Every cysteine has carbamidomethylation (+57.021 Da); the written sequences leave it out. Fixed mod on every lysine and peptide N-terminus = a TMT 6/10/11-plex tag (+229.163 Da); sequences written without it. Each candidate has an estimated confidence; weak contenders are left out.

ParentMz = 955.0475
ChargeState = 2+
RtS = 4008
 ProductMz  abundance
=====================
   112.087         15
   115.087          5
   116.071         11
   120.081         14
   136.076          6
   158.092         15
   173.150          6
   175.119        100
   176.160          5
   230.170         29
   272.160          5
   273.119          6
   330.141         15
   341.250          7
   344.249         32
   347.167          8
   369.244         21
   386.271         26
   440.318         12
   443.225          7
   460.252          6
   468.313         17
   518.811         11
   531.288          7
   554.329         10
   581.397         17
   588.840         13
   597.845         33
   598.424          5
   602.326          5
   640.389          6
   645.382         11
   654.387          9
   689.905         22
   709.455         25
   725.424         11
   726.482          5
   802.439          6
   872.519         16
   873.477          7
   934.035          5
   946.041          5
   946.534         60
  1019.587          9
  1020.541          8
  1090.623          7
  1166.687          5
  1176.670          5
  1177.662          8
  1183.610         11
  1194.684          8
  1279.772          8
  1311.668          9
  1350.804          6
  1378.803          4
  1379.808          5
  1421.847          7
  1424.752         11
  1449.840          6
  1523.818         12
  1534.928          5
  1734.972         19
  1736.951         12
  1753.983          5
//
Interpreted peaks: 175.12 y(1) +R; 347.17 y(3) +GD; 460.25 y(4) +I; 531.29 y(5) +A; 602.33 y(6) +A; 802.44 y(8) +SI; 873.48 y(9) +A; 1020.54 y(10) +F; 1183.61 y(11) +Y; 1311.67 y(12) +Q; 1424.75 y(13) +I; 1523.82 y(14) +V; 386.27 b(1) +R; 598.42 b(3) +VI; 726.48 b(4) +Q; 554.33 b(7)^2 +YFA; 1194.68 b(8) +S; 597.85 b(8)^2; 654.39 b(9)^2 +I; 1378.80 b(10) +A; 689.91 b(10)^2; 1449.84 b(11) +A; 725.42 b(11)^2; 1734.97 b(14) +IGD; 158.09 y(1)-NH3; 273.12 y(2)-NH3; 330.14 y(3)-NH3; 443.23 y(4)-NH3; 468.31 b(2)-NH3; 581.40 b(3)-NH3; 709.46 b(4)-NH3; 872.52 b(5)-NH3; 1019.59 b(6)-NH3; 1090.62 b(7)-NH3; 1176.67 b(8)-H2O; 1177.66 b(8)-NH3; 588.84 b(8)-H2O^2; 645.38 b(9)-H2O^2; 1166.69 a(8); 1350.80 a(10); 1421.85 a(11); 946.04 precursor-H2O^2; 946.53 precursor-NH3^2; 272.16 int. ASI; 112.09 imm. R-NH3; 120.08 imm. F; 136.08 imm. Y; 230.17 tag ion; 1379.81 b(10) iso1
Leading candidate: RVIQYFASIAAIGDR (confidence 0.99)
PTMs: only the fixed ones
Monoisotopic mass: 1908.0784 Da
Intensity explained: 82%
Source protein: Myosin-6 (Myh6, Q02566)
Protein's organism: Mus musculus
Neutral mass: 1908.080 Da

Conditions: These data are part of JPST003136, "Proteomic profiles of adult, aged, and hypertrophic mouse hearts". The sample derives from Mus musculus. Sample details: strain: C57BL/6J; material: heart left ventricle. Cleavage enzyme: trypsin. The measurements used Q Exactive as the mass spectrometer and HCD for fragmentation.